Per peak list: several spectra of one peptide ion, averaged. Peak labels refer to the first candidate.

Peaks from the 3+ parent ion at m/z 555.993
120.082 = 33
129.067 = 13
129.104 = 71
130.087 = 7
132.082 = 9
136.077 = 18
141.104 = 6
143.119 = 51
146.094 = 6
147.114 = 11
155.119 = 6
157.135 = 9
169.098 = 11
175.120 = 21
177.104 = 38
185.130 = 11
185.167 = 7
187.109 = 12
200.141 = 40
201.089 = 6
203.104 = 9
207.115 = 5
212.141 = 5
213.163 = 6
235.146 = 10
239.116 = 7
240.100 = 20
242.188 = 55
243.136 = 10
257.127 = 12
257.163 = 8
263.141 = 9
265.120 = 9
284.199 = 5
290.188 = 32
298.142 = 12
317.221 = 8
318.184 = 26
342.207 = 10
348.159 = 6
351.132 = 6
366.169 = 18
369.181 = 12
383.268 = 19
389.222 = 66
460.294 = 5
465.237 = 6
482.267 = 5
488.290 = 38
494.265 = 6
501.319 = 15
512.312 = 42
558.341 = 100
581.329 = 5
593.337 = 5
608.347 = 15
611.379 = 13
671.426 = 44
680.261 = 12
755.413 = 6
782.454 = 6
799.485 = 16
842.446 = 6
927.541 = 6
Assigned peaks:
y1+: 175.120
y5+: 501.319
y6+: 558.341
y7+: 671.426
y8+: 799.485
y9+: 927.541
b3+: 383.268
b4+: 512.312
b5+: 611.379
y2-NH3+: 257.163
y8-NH3+: 782.454
a1+: 143.119
a2+: 242.188
internal-VLE: 342.207
Candidates: {"(cam)-LVLEVQQQLGGGIVR": 0.95}
Modified residues: carbamidomethylation on the N-terminus
Formula: C73H128N22O22
Theoretical neutral mass: 1664.9574 Da
Share of listed intensity explained: 36%
Protein match: ATP synthase subunit beta (atpD, P0ABB4)
Protein positions: 39-53
Taxon: Escherichia coli
Residues whose order the peaks leave open: L1-L3, G11-V14

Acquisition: The material is from Escherichia coli. Fragmentation type: HCD.